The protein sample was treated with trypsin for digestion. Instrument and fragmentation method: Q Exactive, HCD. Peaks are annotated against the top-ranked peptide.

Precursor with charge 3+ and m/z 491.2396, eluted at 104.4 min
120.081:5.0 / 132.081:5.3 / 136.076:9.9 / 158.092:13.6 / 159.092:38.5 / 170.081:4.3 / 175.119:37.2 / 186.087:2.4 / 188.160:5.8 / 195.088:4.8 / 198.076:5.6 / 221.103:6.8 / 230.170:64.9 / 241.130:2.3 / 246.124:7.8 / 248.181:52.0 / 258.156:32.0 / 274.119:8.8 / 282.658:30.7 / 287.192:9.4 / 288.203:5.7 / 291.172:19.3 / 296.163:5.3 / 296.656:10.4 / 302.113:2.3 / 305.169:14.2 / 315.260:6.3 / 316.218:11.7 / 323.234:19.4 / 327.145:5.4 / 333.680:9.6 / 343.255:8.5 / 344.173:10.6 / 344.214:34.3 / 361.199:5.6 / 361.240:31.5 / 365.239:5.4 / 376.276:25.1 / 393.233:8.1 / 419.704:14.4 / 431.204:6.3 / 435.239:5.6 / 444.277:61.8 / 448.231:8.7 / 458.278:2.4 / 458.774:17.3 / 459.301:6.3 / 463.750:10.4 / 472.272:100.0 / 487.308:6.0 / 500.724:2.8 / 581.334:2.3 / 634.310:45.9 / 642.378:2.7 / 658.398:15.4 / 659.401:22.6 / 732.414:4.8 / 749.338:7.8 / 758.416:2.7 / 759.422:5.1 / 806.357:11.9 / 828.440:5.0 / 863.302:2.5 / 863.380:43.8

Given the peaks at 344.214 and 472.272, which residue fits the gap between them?
Gap of 128.058 observed, consistent with residue mass 128.059 for glutamine (Q).

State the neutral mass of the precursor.
Mass (neutral) 1470.697 Da, computed as (m/z − 1.00728) × 3.

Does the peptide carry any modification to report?
Yes, the peptide carries a TMT 6/10/11-plex tag on the N-terminus.

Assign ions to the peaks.
mz,ion
175.119,y1+ +R
361.199,y2+ +W
448.231,y3+ +S
634.310,y4+ +W
749.338,y5+ +D
806.357,y6+ +G
863.380,y7+ +G
500.724,y8++ +H
287.192,b1+ +(+229.16)-G
344.214,b2+ +G
472.272,b3+ +Q
305.169,b4++ +H
333.680,b5++ +G
419.704,b7++ +GD
158.092,y1-NH3+
344.173,y2-NH3+
431.204,y3-NH3+
296.163,b4-H2O++
296.656,b4-NH3++
316.218,a2+
444.277,a3+
186.087,int. GQ
195.088,int. HG
246.124,int. WS-CO
274.119,int. WS
302.113,int. DW
159.092,immonium W
230.170,tag ion

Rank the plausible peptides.
(+229.16)-GGQHGGDWSWR - almost certain

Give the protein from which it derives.
Mannosyl-oligosaccharide glucosidase (MOGS, Q13724), residues 177 to 187.

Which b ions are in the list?
b1, b2, b3, b4, b5 and b7.